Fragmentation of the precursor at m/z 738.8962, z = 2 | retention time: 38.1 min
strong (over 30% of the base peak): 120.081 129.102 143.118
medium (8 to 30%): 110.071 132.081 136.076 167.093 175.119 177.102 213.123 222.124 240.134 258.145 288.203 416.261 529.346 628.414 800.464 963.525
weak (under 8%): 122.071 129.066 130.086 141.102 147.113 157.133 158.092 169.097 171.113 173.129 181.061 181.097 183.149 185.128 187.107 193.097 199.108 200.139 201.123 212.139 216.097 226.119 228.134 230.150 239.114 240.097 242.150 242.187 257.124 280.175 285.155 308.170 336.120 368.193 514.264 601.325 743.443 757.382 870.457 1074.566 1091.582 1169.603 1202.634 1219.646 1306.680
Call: [Carbamidomethyl]-LSQQYGDVLQIR (0.85)
Mods: carbamidomethylation on the N-terminus; Elemental formula: C64H105N19O21; Theoretical neutral mass: 1475.7732 Da; Backbone bonds with an ion: 11 of 11; Measured neutral mass: 1475.778 Da
Peak identities: {"a1": 143.118, "y5": 628.414, "y1": 175.119, "y7": 800.464, "imm(Y)": 136.076, "y8": 963.525, "y4": 529.346, "b2-H2O": 240.134, "y2": 288.203, "y3": 416.261, "b2": 258.145, "internal QQ": 257.124, "internal SQ": 216.097, "y9-NH3": 1074.566, "b3-H2O": 368.193, "y9": 1091.582, "y1-NH3": 158.092, "y6": 743.443, "b1": 171.113, "y11": 1306.680, "a2": 230.150, "y10-H2O^2+": 601.325, "internal LQ": 242.150, "b4": 514.264, "y10": 1219.646, "internal YGD": 336.120}

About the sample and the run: Protein digestion was performed with trypsin. Fragmentation was carried out by HCD.